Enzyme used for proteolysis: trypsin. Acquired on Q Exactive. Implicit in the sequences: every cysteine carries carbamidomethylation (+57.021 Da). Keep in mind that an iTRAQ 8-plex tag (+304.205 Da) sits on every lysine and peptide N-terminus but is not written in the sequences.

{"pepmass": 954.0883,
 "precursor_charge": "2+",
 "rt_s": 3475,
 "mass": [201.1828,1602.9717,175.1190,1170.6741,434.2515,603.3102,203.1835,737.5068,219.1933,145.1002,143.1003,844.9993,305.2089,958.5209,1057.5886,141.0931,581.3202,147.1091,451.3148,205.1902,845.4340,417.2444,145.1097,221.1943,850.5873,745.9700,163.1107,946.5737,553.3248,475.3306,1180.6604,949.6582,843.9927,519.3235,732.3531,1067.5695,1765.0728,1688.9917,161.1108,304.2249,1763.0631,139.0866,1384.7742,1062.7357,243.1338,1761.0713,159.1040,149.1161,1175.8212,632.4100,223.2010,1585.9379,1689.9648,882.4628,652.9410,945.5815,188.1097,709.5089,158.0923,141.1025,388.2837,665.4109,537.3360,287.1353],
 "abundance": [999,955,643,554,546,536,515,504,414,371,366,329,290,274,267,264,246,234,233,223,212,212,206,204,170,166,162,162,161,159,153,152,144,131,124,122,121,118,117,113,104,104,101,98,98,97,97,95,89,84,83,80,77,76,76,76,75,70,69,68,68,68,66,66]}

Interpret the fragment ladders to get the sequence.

Precursor at m/z 954.0883 and 2+, hence neutral mass 1906.162 Da.

y series, read from the C-terminus, beginning at water plus a proton (19.018):
y1 175.1190: +156.1012 = R
y3 417.2444: +242.1254 = perhaps E + L/I (order unknown)
y? 603.3102: +186.0658 = perhaps W, or A + D, or E + G (order unknown)
y? 732.3531: +129.0429 = E
y? 845.4340: +113.0809 = L/I
y? 958.5209: +113.0869 = L/I
y? 1057.5886: +99.0677 = V
y? 1170.6741: +113.0855 = L/I
Step from the final y ion to the whole peptide (MH+): 736.50 = K(+304.21) with the terminal +304.21

b series, read from the N-terminus, starting from a proton (1.007):
b1 737.5068: +736.4995 = K(+304.21) with the terminal +304.21
b2 850.5873: +113.0805 = L/I
b3 949.6582: +99.0709 = V
b4 1062.7357: +113.0775 = L/I
b5 1175.8212: +113.0855 = L/I

From these steps alone: KLVLLE<gap 186.0658><gap 242.1254>R. L = Leu or Ile.

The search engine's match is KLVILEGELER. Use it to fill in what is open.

186.0658: GE, 186.064 by calculation
242.1254: LE, 242.127 by calculation
The whole peptide comes to 1906.171 Da, against 1906.162 measured.

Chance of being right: 99%
Interpreted peaks:
- y(1), 175.1190
- y(3), 417.2444
- y(5), 603.3102
- y(6), 732.3531
- y(7), 845.4340
- y(8), 958.5209
- y(9), 1057.5886
- y(10), 1170.6741
- b(1), 737.5068
- b(2), 850.5873
- b(3), 949.6582
- b(4), 1062.7357
- b(5), 1175.8212
- b(6)^2+, 652.9410
- b(8)^2+, 745.9700
- y(1)-NH3, 158.0923
- y(2)-NH3, 287.1353
- a(1), 709.5089
- precursor-NH3^2+, 945.5815